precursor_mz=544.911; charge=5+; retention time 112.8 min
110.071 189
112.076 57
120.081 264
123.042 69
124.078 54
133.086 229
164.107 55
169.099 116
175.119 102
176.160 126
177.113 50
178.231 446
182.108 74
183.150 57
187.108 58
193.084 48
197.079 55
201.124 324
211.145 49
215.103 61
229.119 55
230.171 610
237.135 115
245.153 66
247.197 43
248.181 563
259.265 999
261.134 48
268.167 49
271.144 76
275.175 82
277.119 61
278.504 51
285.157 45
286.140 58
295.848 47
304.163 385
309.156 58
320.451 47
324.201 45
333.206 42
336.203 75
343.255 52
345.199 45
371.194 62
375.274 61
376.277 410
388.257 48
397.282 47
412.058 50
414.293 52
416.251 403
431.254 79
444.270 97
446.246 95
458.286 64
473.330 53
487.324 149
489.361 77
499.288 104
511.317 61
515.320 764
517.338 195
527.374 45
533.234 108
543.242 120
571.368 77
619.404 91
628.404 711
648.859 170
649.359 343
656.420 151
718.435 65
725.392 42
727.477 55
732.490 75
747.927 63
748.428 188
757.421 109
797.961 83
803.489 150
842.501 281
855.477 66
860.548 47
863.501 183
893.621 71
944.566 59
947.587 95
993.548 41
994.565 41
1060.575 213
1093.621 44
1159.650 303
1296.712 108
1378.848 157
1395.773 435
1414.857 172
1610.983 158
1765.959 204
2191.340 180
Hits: {"(+229.16)-WVLVDLGDVVVHVFHK(+229.16)DER": "secure"}
Formula: C121[13C]8H200N30[15N]2O32
Intensity explained: 40%
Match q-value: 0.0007
Species: Bacillus subtilis
Observed mass: 2719.519 Da
Fragment annotation: 175.119 [y(1)]; 304.163 [y(2)]; 1060.575 [y(6)]; 1159.650 [y(7)]; 1296.712 [y(8)]; 648.859 [y(8)++]; 1395.773 [y(9)]; 747.927 [y(10)++]; 1765.959 [y(13)]; 416.251 [b(1)]; 515.320 [b(2)]; 628.404 [b(3)]; 727.477 [b(4)]; 842.501 [b(5)]; 388.257 [a(1)]; 487.324 [a(2)]; 286.140 [internal DLG]; 336.203 [internal VVH]; 371.194 [internal GDVV]; 757.421 [internal FHK(+229.16)D]; 110.071 [immonium H]; 120.081 [immonium F]; 230.171 [intact tag]

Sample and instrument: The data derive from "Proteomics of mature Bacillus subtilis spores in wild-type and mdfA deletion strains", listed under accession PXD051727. The analysed material came from Bacillus subtilis PY79. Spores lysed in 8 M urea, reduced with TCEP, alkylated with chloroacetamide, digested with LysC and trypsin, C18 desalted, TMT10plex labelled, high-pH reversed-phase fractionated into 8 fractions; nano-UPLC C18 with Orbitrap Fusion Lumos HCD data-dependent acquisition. Conditions of this sample: strain: PY79; material: mature spores; extract: high pH reversed-phase peptide fraction; fraction: 7. The enzyme used for digestion was trypsin.